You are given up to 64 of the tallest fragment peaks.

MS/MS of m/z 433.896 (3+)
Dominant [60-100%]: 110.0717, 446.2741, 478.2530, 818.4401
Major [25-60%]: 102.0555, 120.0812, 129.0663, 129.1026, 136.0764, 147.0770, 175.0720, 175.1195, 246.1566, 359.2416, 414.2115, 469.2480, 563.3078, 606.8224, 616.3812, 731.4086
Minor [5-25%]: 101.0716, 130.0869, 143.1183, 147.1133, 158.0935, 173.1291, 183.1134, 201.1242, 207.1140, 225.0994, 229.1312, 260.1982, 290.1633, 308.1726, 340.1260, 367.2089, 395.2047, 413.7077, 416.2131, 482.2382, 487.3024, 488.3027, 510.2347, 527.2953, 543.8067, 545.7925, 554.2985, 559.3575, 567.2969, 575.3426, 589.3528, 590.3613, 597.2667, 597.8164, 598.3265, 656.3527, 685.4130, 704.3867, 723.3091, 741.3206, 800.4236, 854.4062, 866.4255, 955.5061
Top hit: SSGIHSN[Deamidated]GLSLAR
P(correct): 99%
Modifications: deamidation on N7; Elemental formula: C53H90N18O20; Monoisotopic mass: 1298.6579 Da; Matched intensity: 69%; Bonds covered: 11 of 12; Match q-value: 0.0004
Explained peaks: 446.2741 (y4), 818.4401 (y8), 478.2530 (y9^2), 110.0717 (H immonium), 147.0770 (a2), 616.3812 (y6), 606.8224 (y12^2), 469.2480 (y9-H2O^2), 563.3078 (y11^2), 731.4086 (y7), 246.1566 (y2), 175.1195 (y1), 359.2416 (y3), 175.0720 (b2), 741.3206 (b8), 308.1726 (internal GIH), 395.2047 (internal SGIH), 597.8164 (y12-H2O^2), 173.1291 (internal LS-CO), 225.0994 (internal HS), 554.2985 (y11-H2O^2), 723.3091 (b8-H2O), 201.1242 (internal LS), 559.3575 (y5), 955.5061 (y9), 482.2382 (b5), 229.1312 (y2-NH3), 854.4062 (b9), 800.4236 (y8-H2O), 340.1260 (internal HSN[Deamidated]), 158.0935 (y1-NH3), 183.1134 (internal LS-H2O)

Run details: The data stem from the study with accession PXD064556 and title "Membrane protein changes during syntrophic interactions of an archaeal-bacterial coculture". Species listed for the study: Nitratidesulfovibrio vulgaris str. Hildenborough and Methanococcus maripaludis S2. Experimental condition: material: whole cells; medium: CCMA medium, anaerobic, 37 °C; time: stationary phase. Enzymatic digestion was performed using trypsin. Spectra were recorded on Orbitrap Exploris 480 using HCD fragmentation.